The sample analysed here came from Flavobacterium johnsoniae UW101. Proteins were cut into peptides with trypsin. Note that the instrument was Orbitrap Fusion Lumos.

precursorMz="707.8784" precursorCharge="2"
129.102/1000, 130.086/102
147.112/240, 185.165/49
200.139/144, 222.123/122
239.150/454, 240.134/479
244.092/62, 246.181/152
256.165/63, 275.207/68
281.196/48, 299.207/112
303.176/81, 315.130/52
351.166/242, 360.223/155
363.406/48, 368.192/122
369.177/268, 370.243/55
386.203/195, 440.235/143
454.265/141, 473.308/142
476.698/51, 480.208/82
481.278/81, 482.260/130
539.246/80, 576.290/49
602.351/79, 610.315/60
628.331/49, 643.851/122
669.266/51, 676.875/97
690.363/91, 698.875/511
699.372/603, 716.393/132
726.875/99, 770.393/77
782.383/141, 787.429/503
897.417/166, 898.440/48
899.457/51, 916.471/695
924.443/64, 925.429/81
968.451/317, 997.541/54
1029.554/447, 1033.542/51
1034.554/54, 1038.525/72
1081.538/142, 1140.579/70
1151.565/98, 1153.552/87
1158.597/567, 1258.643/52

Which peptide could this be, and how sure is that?
QKEIEANELNVK - 99%

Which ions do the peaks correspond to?
129.10 y1-H2O | 130.09 y1-NH3 | 147.11 y1 | 239.15 b2-H2O | 240.13 b2-NH3 | 244.09 NE internal | 246.18 y2 | 315.13 EAN internal | 360.22 y3 | 368.19 b3-H2O | 369.18 b3-NH3 | 386.20 b3 | 473.31 y4 | 481.28 b4-H2O | 482.26 b4-NH3 | 576.29 b10-H2O 2+ | 602.35 y5 | 610.32 b5-H2O | 628.33 b5 | 643.85 y11 2+ | 698.88 prec-H2O 2+ | 699.37 b6 | 716.39 y6 | 787.43 y7 | 916.47 y8 | 924.44 b8-H2O | 925.43 b8-NH3 | 1029.55 y9 | 1140.58 y10-H2O | 1151.57 b10-H2O | 1158.60 y10

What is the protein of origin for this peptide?
Outer membrane efflux protein (Fjoh_2733, A5FGB1), residues 251 to 262.

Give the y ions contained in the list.
y1, y2, y3, y4, y5, y6, y7, y8, y9, y10 and y11.

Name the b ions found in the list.
b3, b5 and b6.